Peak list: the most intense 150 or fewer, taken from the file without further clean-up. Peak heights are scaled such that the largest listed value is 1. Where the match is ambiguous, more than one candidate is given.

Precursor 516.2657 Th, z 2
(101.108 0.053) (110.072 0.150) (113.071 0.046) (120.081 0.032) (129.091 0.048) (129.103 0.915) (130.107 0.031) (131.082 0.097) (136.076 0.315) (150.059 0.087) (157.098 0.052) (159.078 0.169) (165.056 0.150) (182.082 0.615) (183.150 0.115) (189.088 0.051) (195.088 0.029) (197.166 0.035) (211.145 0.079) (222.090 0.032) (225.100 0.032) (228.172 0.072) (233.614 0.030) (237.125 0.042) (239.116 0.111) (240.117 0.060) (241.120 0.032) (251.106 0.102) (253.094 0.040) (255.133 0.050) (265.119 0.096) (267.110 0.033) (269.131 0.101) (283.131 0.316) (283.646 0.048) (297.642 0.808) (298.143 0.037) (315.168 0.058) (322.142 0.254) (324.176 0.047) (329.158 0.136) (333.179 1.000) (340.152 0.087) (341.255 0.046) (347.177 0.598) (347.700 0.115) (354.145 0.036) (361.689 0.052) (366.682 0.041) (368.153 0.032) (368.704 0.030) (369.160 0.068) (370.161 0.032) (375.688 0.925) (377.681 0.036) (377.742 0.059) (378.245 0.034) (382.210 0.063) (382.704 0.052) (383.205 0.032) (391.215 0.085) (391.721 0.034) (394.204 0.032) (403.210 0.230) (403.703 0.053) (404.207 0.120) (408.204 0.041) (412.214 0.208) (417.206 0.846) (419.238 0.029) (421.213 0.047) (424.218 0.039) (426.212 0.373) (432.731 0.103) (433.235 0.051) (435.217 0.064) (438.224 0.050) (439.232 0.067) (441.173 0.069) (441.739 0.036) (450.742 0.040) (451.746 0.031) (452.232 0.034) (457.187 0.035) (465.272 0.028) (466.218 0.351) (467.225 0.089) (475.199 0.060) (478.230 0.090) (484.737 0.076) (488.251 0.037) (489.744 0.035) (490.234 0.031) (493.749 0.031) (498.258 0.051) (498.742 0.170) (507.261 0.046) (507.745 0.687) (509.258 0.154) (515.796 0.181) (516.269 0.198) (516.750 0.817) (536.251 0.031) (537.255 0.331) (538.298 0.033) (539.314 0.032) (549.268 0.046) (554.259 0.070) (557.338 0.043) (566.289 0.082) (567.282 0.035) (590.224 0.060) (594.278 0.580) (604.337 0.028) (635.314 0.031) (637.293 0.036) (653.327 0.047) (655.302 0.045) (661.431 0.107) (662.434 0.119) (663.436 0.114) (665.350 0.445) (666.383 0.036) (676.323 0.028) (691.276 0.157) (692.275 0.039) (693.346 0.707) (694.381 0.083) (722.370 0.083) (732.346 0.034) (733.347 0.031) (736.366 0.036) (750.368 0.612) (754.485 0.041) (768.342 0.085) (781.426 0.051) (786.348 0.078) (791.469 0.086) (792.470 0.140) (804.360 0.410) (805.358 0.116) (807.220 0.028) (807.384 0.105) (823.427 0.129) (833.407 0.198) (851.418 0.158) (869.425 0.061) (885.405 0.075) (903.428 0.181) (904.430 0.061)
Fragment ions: 150.059: y_1 +M, 251.106: y_2 +T, 475.199: y_4 +HS, 590.224: y_5 +D, 691.276: y_6 +T, 804.360: y_7 +I, 903.428: y_8 +V, 228.172: b_2 +KV, 341.255: b_3 +I, 557.338: b_5 +TD, 694.381: b_6 +H, 347.700: b_6 2+, 781.426: b_7 +S, 391.215: b_7 2+, 441.739: b_8 2+ +T, 457.187: y_4-H2O, 786.348: y_7-H2O, 885.405: y_8-H2O, 211.145: b_2-NH3, 539.314: b_5-H2O, 382.210: b_7-H2O 2+, 382.704: b_7-NH3 2+, 432.731: b_8-H2O 2+, 101.108: a_1, 507.261: prec-H2O 2+, 507.745: prec-NH3 2+, 516.269: prec 2+, 110.072: imm H, 383.205: b_7-NH3 2+ isotope, 433.235: b_8-H2O 2+ isotope, 692.275: y_6 isotope, 805.358: y_7 isotope, 904.430: y_8 isotope
Likeliest peptide: KVITDHSTM
Estimated confidence: 95%
Also possible: nothing close
Monoisotopic mass: 1030.5117 Da
Bond coverage: 8 of 8
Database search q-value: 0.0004
Protein: Stage IV sporulation protein A (SAMN02745219_02031, A0A1M6HIP2)
Precursor neutral mass: 1030.517 Da
Cleavage: one end was not made by the enzyme
Residues the ladder does not order: none

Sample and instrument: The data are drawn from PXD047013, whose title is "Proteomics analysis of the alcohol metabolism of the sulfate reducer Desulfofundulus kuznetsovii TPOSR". The sample was prepared from Desulfofundulus sp. TPOSR. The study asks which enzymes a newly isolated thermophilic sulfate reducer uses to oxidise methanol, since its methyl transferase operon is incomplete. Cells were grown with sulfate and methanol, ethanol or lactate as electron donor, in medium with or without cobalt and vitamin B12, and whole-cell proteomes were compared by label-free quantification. Conditions of this sample: strain: TPOSR (DSM 110707); genome: GCF_011393055.1; material: cells; treatment: methanol (20 mM) as electron donor; time: mid-exponential phase. Cleaved with trypsin. MS2 spectra: HCD, acquired on Orbitrap Exploris 480.